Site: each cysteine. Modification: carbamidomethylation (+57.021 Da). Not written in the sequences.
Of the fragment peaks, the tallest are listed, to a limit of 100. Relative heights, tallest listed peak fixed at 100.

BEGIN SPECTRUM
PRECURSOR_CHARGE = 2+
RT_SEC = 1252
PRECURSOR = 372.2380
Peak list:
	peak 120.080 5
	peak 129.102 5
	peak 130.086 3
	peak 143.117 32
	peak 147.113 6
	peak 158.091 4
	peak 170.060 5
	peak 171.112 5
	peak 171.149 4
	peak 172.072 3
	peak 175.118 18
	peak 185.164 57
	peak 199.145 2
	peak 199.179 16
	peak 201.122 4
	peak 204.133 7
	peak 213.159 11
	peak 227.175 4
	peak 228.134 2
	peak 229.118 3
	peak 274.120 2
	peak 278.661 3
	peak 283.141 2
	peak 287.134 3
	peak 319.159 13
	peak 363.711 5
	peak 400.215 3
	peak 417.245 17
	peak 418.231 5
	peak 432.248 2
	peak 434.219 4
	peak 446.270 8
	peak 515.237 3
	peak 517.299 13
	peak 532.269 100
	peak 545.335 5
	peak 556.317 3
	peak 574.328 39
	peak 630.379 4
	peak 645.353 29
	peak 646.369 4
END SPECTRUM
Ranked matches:
1. IIVVDGK (confident, 99%)
Modified residues: none | Molecular formula: C34H62N8O10 | Monoisotopic mass: 742.4589 Da | Backbone bonds with an ion: 6 of 6 | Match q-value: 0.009 | From protein: peptidylprolyl isomerase (cyn-15, Q9U1Q3) | Protein positions: 169-175 | Taxon: Caenorhabditis elegans
Marked peaks:
  129.102 y(1)-H2O
  130.086 y(1)-NH3
  147.113 y(1)
  199.179 a(2)
  204.133 y(2)
  227.175 b(2)
  319.159 y(3)
  400.215 y(4)-H2O
  418.231 y(4)
  517.299 y(5)
  630.379 y(6)

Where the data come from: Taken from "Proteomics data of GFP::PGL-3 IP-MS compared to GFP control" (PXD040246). The sample was sourced from Caenorhabditis elegans. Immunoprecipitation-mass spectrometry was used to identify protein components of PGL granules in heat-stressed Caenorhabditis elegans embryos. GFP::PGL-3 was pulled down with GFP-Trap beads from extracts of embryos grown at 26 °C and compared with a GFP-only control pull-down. Protein cleavage by trypsin. MS/MS on Orbitrap Exploris 480, fragmentation by HCD.